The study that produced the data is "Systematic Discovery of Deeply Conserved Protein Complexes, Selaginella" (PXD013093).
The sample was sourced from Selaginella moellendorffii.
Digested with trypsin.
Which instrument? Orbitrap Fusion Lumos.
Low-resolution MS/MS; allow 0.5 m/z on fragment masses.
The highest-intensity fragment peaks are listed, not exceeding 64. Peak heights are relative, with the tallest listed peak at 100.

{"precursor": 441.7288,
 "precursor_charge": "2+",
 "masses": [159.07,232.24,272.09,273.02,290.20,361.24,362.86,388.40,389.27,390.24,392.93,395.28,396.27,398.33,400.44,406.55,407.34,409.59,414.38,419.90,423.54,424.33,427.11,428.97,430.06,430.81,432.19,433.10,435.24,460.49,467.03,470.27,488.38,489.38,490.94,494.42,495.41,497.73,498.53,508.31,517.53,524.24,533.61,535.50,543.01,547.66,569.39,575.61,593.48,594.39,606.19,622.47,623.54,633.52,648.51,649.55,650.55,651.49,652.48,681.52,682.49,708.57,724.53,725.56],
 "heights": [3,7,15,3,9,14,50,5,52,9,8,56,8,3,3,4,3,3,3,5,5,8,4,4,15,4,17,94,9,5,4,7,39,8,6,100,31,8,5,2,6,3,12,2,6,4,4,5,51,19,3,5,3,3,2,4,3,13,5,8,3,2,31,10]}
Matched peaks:
232.24 y2 +GR
395.28 y3 +Y
494.42 y4 +V
593.48 y5 +V
724.53 y6 +M
362.86 y6++
290.20 b3 +ASM
389.27 b4 +V
488.38 b5 +V
651.49 b6 +Y
708.57 b7 +G
272.09 b3-H2O
470.27 b5-H2O
633.52 b6-H2O
433.10 parent-H2O++
390.24 b4 isotope
396.27 y3 isotope
489.38 b5 isotope
495.41 y4 isotope
594.39 y5 isotope
652.48 b6 isotope
725.56 y6 isotope
Call: ASMVVYGR - 99%
Mods: none
Theoretical neutral mass: 881.4429 Da
Precursor error: +0.1 ppm
Bonds covered: 6 of 7
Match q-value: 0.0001
Precursor neutral mass: 881.443 Da